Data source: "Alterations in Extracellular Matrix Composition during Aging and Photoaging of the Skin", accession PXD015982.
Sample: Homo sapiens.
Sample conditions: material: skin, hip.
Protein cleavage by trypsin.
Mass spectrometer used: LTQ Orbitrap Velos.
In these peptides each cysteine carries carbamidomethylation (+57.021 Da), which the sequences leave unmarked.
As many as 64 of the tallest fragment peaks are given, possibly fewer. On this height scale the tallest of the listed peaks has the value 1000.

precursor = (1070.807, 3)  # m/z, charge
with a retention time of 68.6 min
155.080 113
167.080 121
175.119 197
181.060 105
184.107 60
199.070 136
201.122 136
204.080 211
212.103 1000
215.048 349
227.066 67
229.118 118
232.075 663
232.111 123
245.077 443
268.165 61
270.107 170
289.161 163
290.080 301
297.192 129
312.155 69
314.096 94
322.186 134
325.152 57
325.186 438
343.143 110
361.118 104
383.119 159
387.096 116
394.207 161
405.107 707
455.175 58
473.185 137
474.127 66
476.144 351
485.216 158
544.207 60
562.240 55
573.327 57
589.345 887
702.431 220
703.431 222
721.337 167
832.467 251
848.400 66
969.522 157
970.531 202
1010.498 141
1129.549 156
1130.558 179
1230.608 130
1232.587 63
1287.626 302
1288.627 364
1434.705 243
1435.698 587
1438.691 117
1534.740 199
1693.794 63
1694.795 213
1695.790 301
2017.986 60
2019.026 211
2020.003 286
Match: ACEDIDECSLPNICVFGTCH(ox)NLPGLFR
Estimated probability: 35%
Competing matches: ACEDIDECSLPNICVFGTCHNLP(ox)GLFR (10%)
The peaks do not settle the modification site.
Peak annotations (best match): 175.119 y1, 204.080 a2, 232.075 b2, 268.165 int. LPG, 322.186 y2, 325.186 int. LPN, 361.118 b3, 387.096 int. CED-H2O, 405.107 int. CED, 473.185 int. EDID, 476.144 b4, 485.216 int. PNIC, 589.345 y5, 702.431 y6, 969.522 y8, 1129.549 y9, 1130.558 y9 isotope, 1230.608 y10, 1287.626 y11, 1288.627 y11 isotope, 1434.705 y12, 1693.794 y14, 2017.986 y17